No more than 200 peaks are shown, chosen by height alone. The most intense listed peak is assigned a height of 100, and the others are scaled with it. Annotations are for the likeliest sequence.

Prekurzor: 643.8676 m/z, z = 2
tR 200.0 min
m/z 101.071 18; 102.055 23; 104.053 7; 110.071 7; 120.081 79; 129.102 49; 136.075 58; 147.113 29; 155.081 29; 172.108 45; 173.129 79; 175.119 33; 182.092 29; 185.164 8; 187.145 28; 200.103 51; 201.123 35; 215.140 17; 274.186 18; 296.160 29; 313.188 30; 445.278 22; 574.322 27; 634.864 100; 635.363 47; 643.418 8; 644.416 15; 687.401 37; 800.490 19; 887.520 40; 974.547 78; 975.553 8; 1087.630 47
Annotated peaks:
- y1 +K, 147.113
- y4 +NAL, 445.278
- y5 +E, 574.322
- y6 +L, 687.401
- y7 +L, 800.490
- y8 +S, 887.520
- y9 +S, 974.547
- y10 +L, 1087.630
- b2 +QA, 200.103
- b3 +L, 313.188
- y1-H2O, 129.102
- b2-H2O, 182.092
- b3-NH3, 296.160
- a1, 101.071
- a2, 172.108
- p-H2O²⁺, 634.864
- internal LS-CO, 173.129
- internal LS, 201.123
- imm E, 102.055
- p-H2O²⁺ M+1, 635.363
- y9 M+1, 975.553
Proposed peptides:
- QALSSLLENALK: 99%
Molecular formula: C56H99N15O19; Calculated mass: 1285.7242 Da; Matched intensity: 73%; Protein match: histidine kinase (PP_4824, Q88DK1)

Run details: The sample derives from Pseudomonas putida KT2440. Recorded for this sample: strain: PaW85 (KT2440 isogenic); material: whole cells; genotype: rluA deletion; medium: M9 glucose + casamino acids; time: mid-log phase. Digest: trypsin. The mass spectrometer used for acquisition was LTQ Orbitrap XL.